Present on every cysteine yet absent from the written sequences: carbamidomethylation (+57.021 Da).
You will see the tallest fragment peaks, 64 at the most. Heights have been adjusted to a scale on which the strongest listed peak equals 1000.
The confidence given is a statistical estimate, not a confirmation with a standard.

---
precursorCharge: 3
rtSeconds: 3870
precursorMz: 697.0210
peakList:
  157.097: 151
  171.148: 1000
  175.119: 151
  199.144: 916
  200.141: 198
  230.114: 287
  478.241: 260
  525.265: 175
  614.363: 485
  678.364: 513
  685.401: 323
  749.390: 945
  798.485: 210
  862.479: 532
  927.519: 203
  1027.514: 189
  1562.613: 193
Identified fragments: a2 (171.15), y7 (749.39), b2 (199.14), y8 (862.48), y6 (678.36), y6-CH4SO (614.36), y7-CH4SO (685.40), y4 (478.24), y8-CH4SO (798.49), b11 (1027.51), b6-H2O (525.27), y1 (175.12), int(VG) (157.10)
Candidates, best first:
1. VVGEASPTATNAELASLM[Oxidation]VGR, 90%
Error: -5.2 ppm; Backbone bonds with an ion: 7 of 20; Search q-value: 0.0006; Measured neutral mass: 2088.041 Da; Order not fixed by the main ion series: G3-N11, A12-E13, S16-L17, M18-G20

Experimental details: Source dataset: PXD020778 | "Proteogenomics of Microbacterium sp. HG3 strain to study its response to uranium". Species sampled: Microbacterium sp. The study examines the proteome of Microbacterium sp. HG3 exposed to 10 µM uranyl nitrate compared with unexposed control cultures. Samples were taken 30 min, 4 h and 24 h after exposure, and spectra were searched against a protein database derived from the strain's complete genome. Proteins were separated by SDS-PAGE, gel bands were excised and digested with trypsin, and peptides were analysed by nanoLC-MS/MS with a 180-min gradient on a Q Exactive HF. Conditions of this sample: strain: HG3. The sample was digested using trypsin. Instrument for these spectra: Q Exactive HF.